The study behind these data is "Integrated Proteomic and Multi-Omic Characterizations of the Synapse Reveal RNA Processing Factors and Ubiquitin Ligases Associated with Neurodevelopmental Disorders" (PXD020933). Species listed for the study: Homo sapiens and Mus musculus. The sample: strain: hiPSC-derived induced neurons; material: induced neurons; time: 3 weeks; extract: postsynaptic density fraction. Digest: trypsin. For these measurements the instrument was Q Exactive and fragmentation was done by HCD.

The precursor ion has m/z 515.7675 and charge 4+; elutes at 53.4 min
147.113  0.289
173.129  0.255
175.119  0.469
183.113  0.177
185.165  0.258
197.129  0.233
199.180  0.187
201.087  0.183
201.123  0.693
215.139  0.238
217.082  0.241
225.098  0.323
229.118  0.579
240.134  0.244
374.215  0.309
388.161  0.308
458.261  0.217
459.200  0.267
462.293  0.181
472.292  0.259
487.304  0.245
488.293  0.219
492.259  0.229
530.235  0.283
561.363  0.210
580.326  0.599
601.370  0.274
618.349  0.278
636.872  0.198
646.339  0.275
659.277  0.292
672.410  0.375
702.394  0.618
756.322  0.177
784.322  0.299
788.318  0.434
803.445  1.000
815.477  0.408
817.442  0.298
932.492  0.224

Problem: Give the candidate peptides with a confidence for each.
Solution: SHYAAEEISEKLSQLQAR (0.99)

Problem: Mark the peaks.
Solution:
175.119	y1
374.215	y3
487.304	y4
702.394	y6
815.477	y7
472.292	y8++
580.326	y10++
636.872	y11++
225.098	b2
388.161	b3
459.200	b4
530.235	b5
659.277	b6
788.318	b7
458.261	internal-ISEK

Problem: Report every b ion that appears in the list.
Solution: b2, b3, b4, b5, b6 and b7.

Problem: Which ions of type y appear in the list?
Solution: y1, y3, y4, y6, y7, y8, y10 and y11.

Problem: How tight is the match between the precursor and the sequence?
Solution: The calculated m/z equals 515.7656; accordingly, the error equals +3.6 ppm.

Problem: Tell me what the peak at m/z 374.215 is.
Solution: The ion y3 gives the peak at m/z 374.215; it corresponds to the last 3 residues (QAR), charge 1+.